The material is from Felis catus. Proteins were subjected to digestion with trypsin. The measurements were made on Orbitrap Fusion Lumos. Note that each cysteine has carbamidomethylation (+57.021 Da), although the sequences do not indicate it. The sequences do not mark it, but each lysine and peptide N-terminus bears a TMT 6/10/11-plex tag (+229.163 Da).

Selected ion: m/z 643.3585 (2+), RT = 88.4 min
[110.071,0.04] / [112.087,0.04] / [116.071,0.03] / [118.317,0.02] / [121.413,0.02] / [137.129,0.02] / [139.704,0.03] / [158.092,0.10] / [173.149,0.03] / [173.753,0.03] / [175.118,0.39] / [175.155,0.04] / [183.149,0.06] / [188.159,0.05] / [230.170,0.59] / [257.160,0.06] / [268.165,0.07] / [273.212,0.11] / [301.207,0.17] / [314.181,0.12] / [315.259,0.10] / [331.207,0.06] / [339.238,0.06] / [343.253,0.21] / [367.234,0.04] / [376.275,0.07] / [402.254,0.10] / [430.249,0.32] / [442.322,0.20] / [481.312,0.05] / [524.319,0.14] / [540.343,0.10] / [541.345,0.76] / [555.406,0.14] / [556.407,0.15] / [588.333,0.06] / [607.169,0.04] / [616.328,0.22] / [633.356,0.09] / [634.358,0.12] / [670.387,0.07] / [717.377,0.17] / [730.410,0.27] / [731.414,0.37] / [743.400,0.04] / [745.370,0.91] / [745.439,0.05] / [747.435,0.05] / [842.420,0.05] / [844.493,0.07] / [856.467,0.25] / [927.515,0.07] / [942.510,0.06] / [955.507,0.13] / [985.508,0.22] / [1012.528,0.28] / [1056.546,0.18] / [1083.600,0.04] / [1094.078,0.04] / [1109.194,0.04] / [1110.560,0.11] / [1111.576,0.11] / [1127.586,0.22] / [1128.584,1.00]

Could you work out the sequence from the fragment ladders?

In neutral form, the 2+ precursor at m/z 643.3585 has a mass of 1284.702 Da.

Here is the y series, read from the C-terminus and starting from water plus a proton (19.018):
y1 175.118: +156.100 = R
y? 331.207: +156.089 = a mass that would fit R, or G + V
y? 541.345: +210.138 = a mass that would fit L/I + P
y? 670.387: +129.042 = E
y? 856.467: +186.080 = W
y? 985.508: +129.041 = E
MH+ minus the last y ion: 300.20 = A with the terminal +229.16

b-ion series, N-terminus onward, starting at 1.007 (a proton):
b1 301.207: +300.200 = A with the terminal +229.16
b2 430.249: +129.042 = E
b3 616.328: +186.079 = W
b4 745.370: +129.042 = E
b5 842.420: +97.050 = P
b6 955.507: +113.087 = L/I
b7 1012.528: +57.021 = G
The whole peptide (MH+ - H2O) lies 255.17 above the last b ion, matching a mass that would fit R + V

Joining the ladders at b 1012.528 and y 175.118: 99.07 = V

The spectrum matches AEWEPLGVR, whose calculated mass is 1284.703 Da. The masses do not tell L from I, so that choice is not read from the ladders.

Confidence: 99%
Fragment ions:
y1	175.118
y3	331.207
y5	541.345
y6	670.387
y7	856.467
y8	985.508
b1	301.207
b2	430.249
b3	616.328
b4	745.370
b5	842.420
b6	955.507
b7	1012.528
y1-NH3	158.092
y2-NH3	257.160
y3-NH3	314.181
y5-NH3	524.319
a1	273.212
a2	402.254
a3	588.333
a4	717.377
a6	927.515
parent-H2O^2	634.358
internal PLG	268.165
internal PLGV	367.234
imm. R-NH3	112.087
whole tag	230.170